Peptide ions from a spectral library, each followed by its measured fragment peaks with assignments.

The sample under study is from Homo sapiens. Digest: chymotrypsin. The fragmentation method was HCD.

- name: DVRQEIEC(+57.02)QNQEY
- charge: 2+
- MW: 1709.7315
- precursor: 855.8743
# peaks
165.055:3%
178.315:4%
182.082:19% "y1"
187.108:7% "a2"
215.103:3% "b2"
226.083:10%
230.114:3% "QE-CO internal"
240.099:4% "QE-H2O internal"
241.083:5%
243.109:22% "QN internal"
247.108:8%
258.109:12% "QE internal"
272.071:7% "EC(+57.02)-H2O internal"
289.097:11% "C(+57.02)Q internal"
290.081:3% "EC(+57.02) internal"
293.114:39% "y2-H2O"
309.120:3%
311.125:5% "y2"
337.115:6%
338.099:3%
354.142:7% "NQE-H2O internal"
355.126:10%
371.168:3% "QNQ internal"
371.205:16% "b3"
372.153:14% "NQE internal"
386.114:4%
400.130:5%
403.141:7% "C(+57.02)QN internal"
420.167:3%
421.173:15% "y3-H2O"
422.157:3% "y3-NH3"
439.184:5% "y3"
466.159:4%
466.203:4%
483.185:6%
497.147:4%
498.342:5%
499.264:8% "b4"
500.212:3% "QNQE internal"
513.280:5% "VRQE internal"
514.173:10%
515.157:3%
515.737:3% "b8^2"
518.190:5%
519.174:4%
527.296:3% "RQEI internal"
531.200:10% "C(+57.02)QNQ internal"
532.184:4% "EC(+57.02)QN internal"
536.201:6% "y4-NH3"
553.228:6% "y4"
579.766:3% "b9^2"
600.312:6% "a5"
625.206:4%
626.190:4%
626.364:6%
627.783:3% "b10-H2O^2"
628.276:3% "b10-NH3^2"
628.307:49% "b5"
636.788:10% "b10^2"
642.232:5%
643.217:9%
656.338:4%
660.243:13%
692.306:11% "b11-NH3^2"
700.817:28% "b11^2"
713.396:8% "a6"
723.380:3% "b6-H2O"
740.469:5%
741.391:93% "b6"
748.316:4%
754.248:3%
755.407:6%
756.334:3% "b12-H2O^2"
756.827:15% "b12-NH3^2"
765.339:16% "b12^2"
771.275:3%
772.261:5%
789.285:4%
808.344:4%
824.292:4% "y6-NH3"
841.317:5% "y6"
842.440:10% "a7"
847.365:3% "prec-NH3^2"
852.424:4% "b7-H2O"
853.411:3% "b7-NH3"
870.434:100% "b7"
939.456:6%
1002.471:7% "a8"
1012.455:3% "b8-H2O"
1030.465:40% "b8"
1130.529:18% "a9"
1140.513:4% "b9-H2O"
1157.542:3%
1158.524:57% "b9"
1175.551:6%
1244.573:7% "a10"
1255.544:6% "b10-NH3"
1272.568:40% "b10"
1372.631:10% "a11"
1400.627:28% "b11"
How sure: very strong

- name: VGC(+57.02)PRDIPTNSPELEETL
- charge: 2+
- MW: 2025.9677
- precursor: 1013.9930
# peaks
185.093:2% "SP internal"
199.108:3% "PT internal"
213.088:3% "ET-H2O internal"
215.140:4% "y2-H2O"
227.103:12% "PE internal"
231.098:4% "ET internal"
233.150:16% "y2"
241.083:2% "EE-H2O internal"
243.135:8% "EL internal"
259.093:5% "EE internal"
313.152:2% "PTN internal"
314.136:5% "SPE internal"
317.129:7% "b3"
326.173:4% "DIP internal"
340.188:13% "PEL internal"
342.131:7% "EET-H2O internal"
344.183:7% "y3-H2O"
360.142:4% "EET internal"
362.194:4% "y3"
372.178:7% "ELE internal"
400.185:5% "PTNS internal"
409.210:3%
427.221:4% "DIPT internal"
441.237:2%
455.216:6%
469.232:15% "PELE internal"
473.227:8% "y4-H2O"
482.275:3% "PRDI internal"
491.237:3% "y4"
529.301:6%
556.264:6%
570.282:5% "b5"
586.311:4% "y5-H2O"
590.285:4% "b11-H2O^2"
598.275:15% "PELEE internal"
599.287:8% "b11^2"
600.338:3%
604.322:4% "y5"
626.281:7% "PTNSPE internal"
642.307:3%
647.817:2% "b12^2"
681.313:6%
685.311:28% "b6"
699.325:13% "PELEET internal"
703.334:5% "b13-H2O^2"
703.828:8% "b13-NH3^2"
712.339:18% "b13^2"
722.340:3%
739.365:5%
754.884:3%
759.876:3% "b14-H2O^2"
760.372:6% "b14-NH3^2"
768.346:3%
768.881:10% "b14^2"
770.401:23% "a7"
776.861:3%
780.385:3% "b7-H2O"
786.356:3%
798.396:100% "b7"
812.407:8% "y7-H2O"
824.397:4% "b15-H2O^2"
824.894:9% "b15-NH3^2"
830.418:29% "y7"
833.402:13% "b15^2"
850.398:3%
851.385:4%
855.935:2% "y15^2"
868.409:9%
888.919:3% "b16-H2O^2"
889.415:7% "b16-NH3^2"
895.449:5% "b8"
897.924:9% "b16^2"
917.448:7% "y8"
930.935:2%
939.443:4% "b17-H2O^2"
939.942:6% "b17-NH3^2"
948.448:5% "b17^2"
980.429:3%
996.496:16% "b9"
997.451:7%
1004.990:4% "prec-H2O^2"
1005.491:6% "prec-NH3^2"
1080.490:4%
1082.546:2% "a10"
1098.502:8%
1110.541:37% "b10"
1169.578:15% "a11"
1179.563:14% "b11-H2O"
1197.573:72% "b11"
1211.584:6% "y11-H2O"
1229.595:24% "y11"
1349.675:2%
1395.672:4% "a13"
1406.646:3% "b13-NH3"
1423.669:28% "b13"
1508.758:3% "a14"
1536.754:20% "b14"
1665.798:12% "b15"
1710.862:4% "y15"
1794.842:4% "b16"
How sure: very strong

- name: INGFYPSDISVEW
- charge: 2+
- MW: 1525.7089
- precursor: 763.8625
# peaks
129.103:3%
130.065:9%
132.081:3%
136.076:9% "Y immonium"
146.060:3%
150.059:4%
159.092:16% "W immonium"
159.113:6%
166.087:3%
178.312:8%
178.318:3%
187.108:9%
187.145:8%
188.071:94%
201.124:6%
205.098:57% "y1"
215.139:12%
217.082:3%
228.135:8% "b2"
229.119:10%
233.165:5%
270.124:15%
280.109:2%
282.109:3% "PSD-H2O internal"
285.157:12% "b3"
291.146:3%
298.119:8%
298.141:3% "SDI-H2O internal"
300.120:22% "PSD internal"
316.130:100% "y2-H2O"
316.152:9% "SDI internal"
319.141:26% "NGF internal"
334.141:18% "y2"
362.208:3%
368.162:4% "GFY internal"
385.209:13%
386.219:4%
387.204:11%
404.230:10% "a4"
413.204:24% "PSDI internal"
415.199:4% "b4-NH3"
432.225:7% "b4"
437.183:3%
450.200:3%
453.248:3%
463.184:7% "YPSD internal"
465.178:8%
468.211:8%
482.205:19% "NGFY internal"
482.227:14%
500.237:11% "PSDIS internal"
505.246:4%
520.242:3% "y4"
526.289:3%
538.758:4%
548.273:3%
550.268:8%
553.299:3%
567.294:11% "a5"
571.311:4%
576.268:6%
578.263:8% "b5-NH3"
581.295:15%
582.823:2%
595.289:12% "b5"
599.306:10% "PSDISV internal"
617.317:3%
624.303:4%
645.290:4%
664.311:2%
700.353:3%
710.338:8%
728.348:23%
780.897:4%
801.452:3%
876.391:5% "b8-H2O"
877.378:5% "b8-NH3"
884.489:3%
891.412:4%
894.401:14% "b8"
902.502:4%
914.428:4% "y8-H2O"
918.436:3%
927.444:3%
932.438:20% "y8"
979.490:3% "a9"
989.476:3% "b9-H2O"
990.463:4% "b9-NH3"
1007.485:6% "b9"
1033.461:3%
1058.496:4%
1076.507:16% "b10-H2O"
1094.517:4% "b10"
1095.508:6% "y9"
1137.581:3%
1164.636:9%
1175.575:4% "b11-H2O"
1193.587:3% "b11"
1263.700:3%
1322.628:3% "b12"
How sure: very strong

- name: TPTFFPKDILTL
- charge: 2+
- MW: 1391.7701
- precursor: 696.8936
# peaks
129.102:17%
132.102:22% "y1"
136.076:11%
147.077:9%
159.092:11%
166.087:16%
171.113:32% "a2"
173.129:5%
178.311:12%
178.317:15%
183.149:6%
185.165:6%
187.144:16%
188.071:30%
197.129:5%
199.108:45% "b2"
199.181:6% "IL-CO internal"
201.124:12% "DI-CO internal"
205.097:14%
215.139:33% "y2-H2O"
221.129:11% "TF-CO internal"
226.155:9% "PK internal"
227.103:8%
227.176:6% "IL internal"
229.119:9% "DI internal"
229.155:9%
233.150:100% "y2"
249.124:14% "TF internal"
282.145:11% "b3-H2O"
300.156:15% "b3"
316.130:6%
326.172:12%
328.166:7% "PTF-H2O internal"
328.224:6% "y3-H2O"
341.183:6% "PKD internal"
342.203:8% "DIL internal"
346.177:9% "PTF internal"
419.229:9% "a4"
429.214:19% "b4-H2O"
429.272:10%
447.225:18% "b4"
454.267:10% "PKDI internal"
467.738:15% "b8^2"
493.246:9% "PTFF internal"
510.283:17%
518.262:6%
524.280:15% "b9^2"
539.357:9%
557.820:5%
560.807:9%
561.243:7%
565.799:6%
566.298:22% "a5"
566.825:29%
567.351:42% "PKDIL internal"
574.803:6%
576.283:21% "b5-H2O"
580.822:9% "b10^2"
594.293:30% "b5"
601.335:7%
617.349:13%
622.340:8% "b11-H2O^2"
631.346:5% "b11^2"
631.846:6% "b11^2 M+1"
650.389:11%
668.399:35% "PKDILT internal"
684.369:5%
687.889:10% "prec-H2O^2"
714.419:18%
728.042:7%
747.343:6%
748.405:6%
781.483:11% "y7-H2O"
786.063:29%
786.398:9%
797.454:7%
799.493:53% "y7"
815.467:12%
849.451:10%
858.807:6%
861.488:9%
928.551:6% "y8-H2O"
928.976:7%
934.469:22% "b8"
942.475:28%
944.524:6%
946.562:33% "y8"
962.536:15%
1002.013:11%
1016.008:33%
1047.552:45% "b9"
1059.588:12%
1091.559:6%
1093.630:13% "y9"
1142.624:9% "b10-H2O"
1148.599:8%
1160.636:55% "b10"
1178.590:21%
1194.678:18% "y10"
1261.686:10% "b11"
How sure: very strong

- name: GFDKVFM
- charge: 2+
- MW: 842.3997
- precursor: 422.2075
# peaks
104.053:13% "M immonium"
120.081:88% "F immonium"
129.103:16%
133.032:12%
150.059:34% "y1"
169.098:1%
177.103:100% "a2"
183.150:2%
205.098:11% "b2"
209.093:3%
210.161:1%
219.150:6% "VF-CO internal"
226.119:14%
227.140:1%
228.171:1% "KV internal"
231.150:3%
244.130:27% "DK internal"
246.182:1%
247.145:7% "VF internal"
249.124:2%
256.166:5%
260.151:2%
263.103:2% "FD internal"
297.128:12% "y2"
304.167:2%
305.174:1%
307.177:1%
308.161:2%
311.174:2%
315.204:5%
320.125:2% "b3"
325.188:15%
326.172:4%
333.685:2%
343.199:29% "DKV internal"
347.245:1%
373.188:2%
374.172:1%
375.240:3% "KVF internal"
391.199:4% "FDK internal"
396.196:2% "y3"
403.235:4%
430.210:2% "b4-H2O"
445.246:1%
448.221:3% "b4"
462.273:6%
467.194:1%
472.257:2%
473.241:2%
490.268:11% "FDKV internal"
519.294:3% "a5"
524.292:4% "y4"
529.279:10% "b5-H2O"
547.289:13% "b5"
591.315:1%
595.289:2%
621.308:1% "y5-H2O"
637.336:1%
639.319:15% "y5"
666.363:2% "a6"
694.358:4% "b6"
How sure: very strong